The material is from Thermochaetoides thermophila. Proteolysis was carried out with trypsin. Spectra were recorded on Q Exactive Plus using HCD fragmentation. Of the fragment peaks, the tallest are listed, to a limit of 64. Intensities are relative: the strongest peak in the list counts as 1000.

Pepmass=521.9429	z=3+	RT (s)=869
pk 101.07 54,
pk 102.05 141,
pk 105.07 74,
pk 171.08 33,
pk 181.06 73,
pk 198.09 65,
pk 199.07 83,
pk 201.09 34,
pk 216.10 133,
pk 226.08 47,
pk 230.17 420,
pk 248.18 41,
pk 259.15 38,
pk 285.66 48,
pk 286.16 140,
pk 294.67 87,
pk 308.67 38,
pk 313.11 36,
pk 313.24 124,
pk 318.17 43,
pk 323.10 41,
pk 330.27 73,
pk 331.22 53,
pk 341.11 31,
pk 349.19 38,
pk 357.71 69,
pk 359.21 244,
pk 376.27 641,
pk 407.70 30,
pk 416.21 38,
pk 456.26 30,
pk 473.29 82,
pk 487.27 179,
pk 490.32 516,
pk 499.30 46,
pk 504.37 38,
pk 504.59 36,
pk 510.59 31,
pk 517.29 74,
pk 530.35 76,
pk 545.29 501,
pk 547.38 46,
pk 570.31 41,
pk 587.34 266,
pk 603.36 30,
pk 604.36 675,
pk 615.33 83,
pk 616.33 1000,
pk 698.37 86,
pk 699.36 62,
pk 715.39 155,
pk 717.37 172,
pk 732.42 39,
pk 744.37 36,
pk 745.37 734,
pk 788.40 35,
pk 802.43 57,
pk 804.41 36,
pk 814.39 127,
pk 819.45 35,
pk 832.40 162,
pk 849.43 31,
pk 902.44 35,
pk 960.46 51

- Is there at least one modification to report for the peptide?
  Yes, as follows: a TMT 6/10/11-plex tag on the N-terminus and a TMT 6/10/11-plex tag on K9.

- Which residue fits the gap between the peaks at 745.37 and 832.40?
  The gap comes to 87.03. The residue that fits is serine (S), residue mass 87.03.

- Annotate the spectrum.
  y1 +K[+229.1629] (376.27) | y2 +N (490.32) | y3 +N (604.36) | y4 +Q (732.42) | y5 +S (819.45) | b1 +[+229.1629]-E (359.21) | b2 +W (545.29) | b3 +A (616.33) | b4 +E (745.37) | b5 +S (832.40) | b6 +Q (960.46) | y2-17 (473.29) | y3-17 (587.34) | y4-17 (715.39) | y5-17 (802.43) | b5-18 (814.39) | a1 (331.22) | a2 (517.29) | a4 (717.37) | a5 (804.41) | int(SQ-18) (198.09) | int(AE) (201.09) | int(SQ) (216.10) | Imm-Q (101.07) | Imm-E (102.05) | cleaved tag (230.17)

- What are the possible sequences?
  [+229.1629]-EWAESQNNK[+229.1629]
How sure: 99%

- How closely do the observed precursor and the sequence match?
  Since the calculated m/z is 521.9438, the error works out to -1.7 ppm.

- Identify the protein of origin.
  ATP synthase subunit 4 (CTHT_0003360, G0RZL3, Chaetomium thermophilum), residues 115 to 123.

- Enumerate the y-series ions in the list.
  y1, y2, y3, y4 and y5.

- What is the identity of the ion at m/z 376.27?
  Ion y1 is the peak at m/z 376.27: the last residue (K), charge 1+.